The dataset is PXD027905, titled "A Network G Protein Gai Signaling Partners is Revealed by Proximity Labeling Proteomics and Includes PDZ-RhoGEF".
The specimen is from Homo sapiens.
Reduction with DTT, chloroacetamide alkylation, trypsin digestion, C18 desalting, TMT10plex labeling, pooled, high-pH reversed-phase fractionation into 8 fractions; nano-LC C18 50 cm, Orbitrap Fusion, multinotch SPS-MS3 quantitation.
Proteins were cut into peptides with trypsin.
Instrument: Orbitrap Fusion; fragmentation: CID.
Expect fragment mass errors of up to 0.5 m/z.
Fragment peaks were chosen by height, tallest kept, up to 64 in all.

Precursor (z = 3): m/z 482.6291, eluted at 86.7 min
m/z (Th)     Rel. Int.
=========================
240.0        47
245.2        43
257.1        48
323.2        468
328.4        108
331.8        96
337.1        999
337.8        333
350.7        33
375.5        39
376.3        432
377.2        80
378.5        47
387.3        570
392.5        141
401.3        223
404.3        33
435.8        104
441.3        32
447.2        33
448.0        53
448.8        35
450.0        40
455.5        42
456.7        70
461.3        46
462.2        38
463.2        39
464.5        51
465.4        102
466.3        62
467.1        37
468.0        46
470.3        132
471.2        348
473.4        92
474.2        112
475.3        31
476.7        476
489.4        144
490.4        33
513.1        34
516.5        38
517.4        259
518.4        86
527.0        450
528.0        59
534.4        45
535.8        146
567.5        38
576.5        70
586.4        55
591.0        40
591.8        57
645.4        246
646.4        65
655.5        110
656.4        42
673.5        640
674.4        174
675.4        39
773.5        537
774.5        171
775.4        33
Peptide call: [TMT6plex]-SSLQQPSLK[TMT6plex] 0.99
Theoretical neutral mass: 1444.8655 Da | Precursor error: -0.0 ppm | Explained intensity: 73% | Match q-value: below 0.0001 | Precursor neutral mass: 1444.865 Da | Order not fixed by the main ion series: S1-S2
Annotation: y4++ at 337.1 | y4 at 673.5 | b5++ at 387.3 | b5 at 773.5 | prec-H2O+++ at 476.7 | b4++ at 323.2 | b8-H2O++ at 527.0 | y1 at 376.3 | b3 at 517.4 | b4 at 645.4 | y5++ at 401.3 | y4 iso1 at 674.4 | b5 iso1 at 774.5 | b8++ at 535.8 | y2 at 489.4 | b7-H2O++ at 470.3 | y4-H2O at 655.5 | y4-H2O++ at 328.4 | b6++ at 435.8 | y6++ at 465.4 | b3 iso1 at 518.4 | y1 iso1 at 377.2 | y3 at 576.5 | b4 iso1 at 646.4 | b2 at 404.3 | y2 iso1 at 490.4